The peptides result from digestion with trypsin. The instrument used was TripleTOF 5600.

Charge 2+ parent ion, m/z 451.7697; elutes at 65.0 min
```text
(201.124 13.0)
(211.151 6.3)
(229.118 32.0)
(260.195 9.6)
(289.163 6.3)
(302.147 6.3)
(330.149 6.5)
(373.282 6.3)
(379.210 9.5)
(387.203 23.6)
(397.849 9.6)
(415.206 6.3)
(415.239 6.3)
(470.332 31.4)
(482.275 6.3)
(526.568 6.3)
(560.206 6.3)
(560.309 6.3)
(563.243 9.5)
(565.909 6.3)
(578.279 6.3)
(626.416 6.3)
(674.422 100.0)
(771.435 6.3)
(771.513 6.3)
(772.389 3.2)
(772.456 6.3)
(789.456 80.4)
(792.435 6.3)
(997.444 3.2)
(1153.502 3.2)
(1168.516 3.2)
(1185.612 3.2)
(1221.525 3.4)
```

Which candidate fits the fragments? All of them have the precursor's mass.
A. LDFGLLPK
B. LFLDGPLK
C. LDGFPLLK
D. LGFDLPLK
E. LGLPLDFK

Answer: C
b and y ions with a match: 4 for A, 2 for B, 6 for C, 3 for D and 1 for E.

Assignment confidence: almost certain, 99%
Peaks accounted for: y2 (260.195) | y3 (373.282) | y4 (470.332) | y6 (674.422) | y7 (789.456) | b2 (229.118) | y7-H2O (771.435) | a2 (201.124) | int. GFP (302.147)